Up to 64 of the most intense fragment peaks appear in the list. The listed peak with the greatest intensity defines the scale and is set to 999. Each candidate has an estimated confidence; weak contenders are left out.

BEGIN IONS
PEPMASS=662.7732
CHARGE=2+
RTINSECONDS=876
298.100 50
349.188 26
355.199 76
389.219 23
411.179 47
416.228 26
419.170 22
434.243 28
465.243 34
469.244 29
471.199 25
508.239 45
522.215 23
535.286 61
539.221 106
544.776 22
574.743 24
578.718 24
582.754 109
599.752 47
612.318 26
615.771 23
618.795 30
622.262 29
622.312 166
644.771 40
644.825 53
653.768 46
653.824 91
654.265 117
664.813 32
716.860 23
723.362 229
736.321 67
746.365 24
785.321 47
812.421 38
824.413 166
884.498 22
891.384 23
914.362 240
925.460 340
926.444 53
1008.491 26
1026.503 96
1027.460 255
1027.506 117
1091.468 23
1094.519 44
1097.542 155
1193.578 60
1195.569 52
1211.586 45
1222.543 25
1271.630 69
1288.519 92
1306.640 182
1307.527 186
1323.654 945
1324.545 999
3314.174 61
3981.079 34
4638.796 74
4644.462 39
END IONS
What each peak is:
y5	622.262
y6	785.321
y7	914.362
y8	1027.460
y9 2+	582.754
b2	298.100
b3	411.179
y3-NH3	419.170
b4-H2O	522.215
parent-H2O 2+	653.768
parent-NH3 2+	654.265
Sequences that fit:
* C[Carbamidomethyl]HLEYDAC[Carbamidomethyl]TR (99%)
Modifications: carbamidomethylation on C1 and carbamidomethylation on C8
Mass error: -1.3 ppm
Share of listed intensity explained: 16%

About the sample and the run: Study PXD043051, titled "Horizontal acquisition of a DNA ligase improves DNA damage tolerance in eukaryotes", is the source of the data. Organism(s): Adineta vaga. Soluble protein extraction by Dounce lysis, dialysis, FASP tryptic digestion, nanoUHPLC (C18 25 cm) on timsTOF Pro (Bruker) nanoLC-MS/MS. Recorded for this sample: material: whole animal soluble protein extract. The protease used was trypsin. The instrument used was timsTOF Pro.